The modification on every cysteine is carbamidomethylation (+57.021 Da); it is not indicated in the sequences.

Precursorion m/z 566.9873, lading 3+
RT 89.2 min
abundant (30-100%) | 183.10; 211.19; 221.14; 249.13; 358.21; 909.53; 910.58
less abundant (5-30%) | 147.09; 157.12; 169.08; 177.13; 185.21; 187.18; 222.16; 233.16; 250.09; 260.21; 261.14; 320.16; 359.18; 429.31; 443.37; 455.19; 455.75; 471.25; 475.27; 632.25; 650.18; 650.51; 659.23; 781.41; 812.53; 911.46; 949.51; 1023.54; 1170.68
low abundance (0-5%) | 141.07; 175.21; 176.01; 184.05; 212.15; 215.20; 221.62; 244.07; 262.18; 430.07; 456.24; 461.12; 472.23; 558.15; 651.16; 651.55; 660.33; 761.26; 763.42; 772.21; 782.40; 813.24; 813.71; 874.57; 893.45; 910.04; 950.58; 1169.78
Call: TFAPIFIPPSRPDLK
Est. probability: 99%
Runners-up: nothing close
Modifications: none
Theoretical neutral mass: 1697.9505 Da
Precursor mass error: -6.1 ppm
Share of listed intensity explained: 38%
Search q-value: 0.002
Source protein: Uncharacterized protein (AB1Y20_015074, A0AB34K0B6)
Neutral mass: 1697.940 Da
Peak labels: 221.14 is a2; 909.53 is y8; 249.13 is b2; 358.21 is y6^2 or y3-NH3; 455.75 is y8^2; 260.21 is y2; 147.09 is y1; 812.53 is y7; 320.16 is b3; 1169.78 is y10

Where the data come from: The sample under study is from Prymnesium parvum. Sample conditions: strain: 12B1; material: lyophilized cell pellet; extract: tryptic peptides (urea/SDS lysate). The protease used was trypsin. For these measurements the instrument was Orbitrap Fusion and fragmentation was done by HCD. Fragment masses are of low resolution, good to about 0.5 m/z.